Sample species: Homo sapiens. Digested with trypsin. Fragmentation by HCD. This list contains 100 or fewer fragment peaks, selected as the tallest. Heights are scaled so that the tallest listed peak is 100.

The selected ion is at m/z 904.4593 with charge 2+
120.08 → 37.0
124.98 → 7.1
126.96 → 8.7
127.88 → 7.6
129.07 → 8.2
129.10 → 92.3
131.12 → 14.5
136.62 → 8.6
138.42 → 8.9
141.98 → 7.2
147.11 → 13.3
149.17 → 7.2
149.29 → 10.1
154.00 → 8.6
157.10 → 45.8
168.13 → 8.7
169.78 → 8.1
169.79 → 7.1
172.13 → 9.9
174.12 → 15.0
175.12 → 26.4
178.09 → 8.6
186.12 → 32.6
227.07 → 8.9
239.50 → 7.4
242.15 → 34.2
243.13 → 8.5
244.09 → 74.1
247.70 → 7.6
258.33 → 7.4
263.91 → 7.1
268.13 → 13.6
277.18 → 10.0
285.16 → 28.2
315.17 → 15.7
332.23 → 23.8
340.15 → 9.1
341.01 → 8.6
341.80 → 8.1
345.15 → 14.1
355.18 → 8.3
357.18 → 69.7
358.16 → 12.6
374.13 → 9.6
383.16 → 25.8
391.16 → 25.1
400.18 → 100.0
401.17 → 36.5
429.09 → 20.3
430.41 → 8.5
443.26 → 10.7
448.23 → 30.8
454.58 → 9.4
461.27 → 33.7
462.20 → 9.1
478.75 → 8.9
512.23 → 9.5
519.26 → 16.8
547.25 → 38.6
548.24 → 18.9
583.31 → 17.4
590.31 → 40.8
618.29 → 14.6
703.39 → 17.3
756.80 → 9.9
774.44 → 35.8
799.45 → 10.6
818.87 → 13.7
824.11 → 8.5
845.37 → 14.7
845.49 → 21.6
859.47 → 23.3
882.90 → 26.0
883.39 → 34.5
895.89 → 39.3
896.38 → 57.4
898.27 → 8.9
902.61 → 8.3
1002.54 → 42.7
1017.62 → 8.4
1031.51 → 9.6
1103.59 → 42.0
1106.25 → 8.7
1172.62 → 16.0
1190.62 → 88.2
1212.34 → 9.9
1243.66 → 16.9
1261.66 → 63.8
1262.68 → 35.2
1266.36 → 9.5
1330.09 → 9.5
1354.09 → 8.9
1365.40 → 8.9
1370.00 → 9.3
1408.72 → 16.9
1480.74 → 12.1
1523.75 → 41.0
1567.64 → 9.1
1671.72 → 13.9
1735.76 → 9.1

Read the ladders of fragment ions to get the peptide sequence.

A precursor at m/z 904.4593 with charge 2+ means a neutral mass of 1806.904 Da.

y ladder (C-terminus first), start = water + proton (19.018):
y1 147.11: +128.09 = K
y3 332.23: +185.12 = a gap that could be G + K
y4 461.27: +129.04 = E
y5 590.31: +129.04 = E
y6 703.39: +113.08 = L/I
y7 774.44: +71.05 = A
y9 1002.54: +228.10 = a gap that could be D + L/I, or E + V, or M + P, or N + N
y10 1103.59: +101.05 = T
y11 1190.62: +87.03 = S
y12 1261.66: +71.04 = A
y13 1408.72: +147.06 = F
y14 1523.75: +115.03 = D
From the last y ion to the intact peptide (MH+): 284.16 = a gap that could be Q + R

b ions: N-terminus first, starting mass one proton (1.007):
b(n) 157.10: +156.09 = a gap that could be R, or G + V
b(n) 285.16: +128.06 = Q
b(n) 400.18: +115.02 = D
b(n) 547.25: +147.07 = F
b(n) 618.29: +71.04 = A

Result: (156.09 Da)QDFAST(228.10 Da)ALEE(185.12 Da)K, incomplete where a mass is shown. I and L are not distinguished.

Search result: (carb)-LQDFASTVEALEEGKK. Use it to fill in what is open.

The gap of 156.09 is (carb)-L, calculated 156.090.
The gap of 228.10 is VE, calculated 228.111.
The gap of 185.12 is GK, calculated 185.116.
The whole peptide comes to 1806.900 Da, against 1806.904 measured.

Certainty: firm, 99%
Marked peaks: 120.08 immonium F, 129.10 a1, 147.11 y1, 157.10 b1, 186.12 int(GK), 243.13 int(LE), 244.09 int(QD), 268.13 b2-NH3, 285.16 b2, 315.17 int(EGK), 332.23 y3, 383.16 b3-NH3, 391.16 int(QDF), 400.18 b3, 443.26 y4-H2O, 461.27 y4, 462.20 int(QDFA), 519.26 a4, 547.25 b4, 590.31 y5, 618.29 b5, 703.39 y6, 774.44 y7, 1002.54 y9, 1103.59 y10, 1172.62 y11-H2O, 1190.62 y11, 1243.66 y12-H2O, 1261.66 y12, 1408.72 y13, 1523.75 y14